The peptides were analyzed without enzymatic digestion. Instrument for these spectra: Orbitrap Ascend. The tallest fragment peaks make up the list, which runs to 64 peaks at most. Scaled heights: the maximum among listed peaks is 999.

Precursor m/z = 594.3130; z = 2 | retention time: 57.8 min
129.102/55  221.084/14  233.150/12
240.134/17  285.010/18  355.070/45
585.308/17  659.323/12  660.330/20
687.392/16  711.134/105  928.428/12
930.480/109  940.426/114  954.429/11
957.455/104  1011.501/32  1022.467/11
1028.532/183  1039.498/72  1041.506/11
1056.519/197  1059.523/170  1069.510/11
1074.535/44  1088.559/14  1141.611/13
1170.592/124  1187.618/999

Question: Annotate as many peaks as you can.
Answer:
| m/z | ion |
|---|---|
| 687.392 | y5 |
| 930.480 | y7 |
| 1059.523 | y8 |
| 957.455 | b7 |
| 1056.519 | b8 |
| 1041.506 | y8-H2O |
| 240.134 | b2-H2O |
| 940.426 | b7-NH3 |
| 1039.498 | b8-NH3 |
| 1028.532 | a8 |
| 585.308 | precursor-H2O²⁺ |
| 1187.618 | precursor |

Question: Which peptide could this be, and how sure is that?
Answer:
- KENERWNVI (99%)

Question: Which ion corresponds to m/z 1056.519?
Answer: m/z 1056.519 is labelled b8, which refers to the first 8 residues (KENERWNV), charge 1+.

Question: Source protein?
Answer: Asparagine--tRNA ligase, cytoplasmic (NARS1, O43776), residues 50 to 58.